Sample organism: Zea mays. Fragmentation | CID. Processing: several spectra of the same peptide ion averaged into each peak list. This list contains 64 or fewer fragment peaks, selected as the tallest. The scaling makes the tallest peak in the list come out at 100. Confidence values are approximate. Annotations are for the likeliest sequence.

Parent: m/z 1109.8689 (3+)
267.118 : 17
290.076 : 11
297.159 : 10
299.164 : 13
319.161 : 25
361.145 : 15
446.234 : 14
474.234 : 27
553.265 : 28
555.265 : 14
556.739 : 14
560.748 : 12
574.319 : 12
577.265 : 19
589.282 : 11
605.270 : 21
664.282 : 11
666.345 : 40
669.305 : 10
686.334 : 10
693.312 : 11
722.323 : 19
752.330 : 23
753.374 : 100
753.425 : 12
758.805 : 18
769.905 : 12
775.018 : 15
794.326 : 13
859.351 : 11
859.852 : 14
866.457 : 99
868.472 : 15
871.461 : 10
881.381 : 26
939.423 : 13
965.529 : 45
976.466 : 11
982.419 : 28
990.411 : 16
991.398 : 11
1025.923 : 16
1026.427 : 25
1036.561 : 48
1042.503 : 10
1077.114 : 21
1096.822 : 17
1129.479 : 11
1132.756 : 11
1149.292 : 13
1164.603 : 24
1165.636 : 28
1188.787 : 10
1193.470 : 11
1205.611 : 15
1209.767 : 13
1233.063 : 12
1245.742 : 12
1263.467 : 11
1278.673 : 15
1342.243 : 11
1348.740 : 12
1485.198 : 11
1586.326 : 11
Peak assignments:
y3	319.161
y5	553.265
y6	666.345
y7	753.374
y8	866.457
y9	965.529
y10	1036.561
y11	1164.603
y13	1348.740
y16^2	871.461
b3	361.145
b4	474.234
b5	605.270
b6	752.330
b7	881.381
b8	982.419
b9	1129.479
a4	446.234
a5	577.265
EC[Carbamidomethyl] internal	290.076
QAV internal	299.164
Peptide candidates:
1) MTQIMFETFEC[Carbamidomethyl]PAMYVAIQAVLSLYASGR, very strong, 99%
Chemical formula: C149H231N35O43S4; Cleavages seen: 17 of 28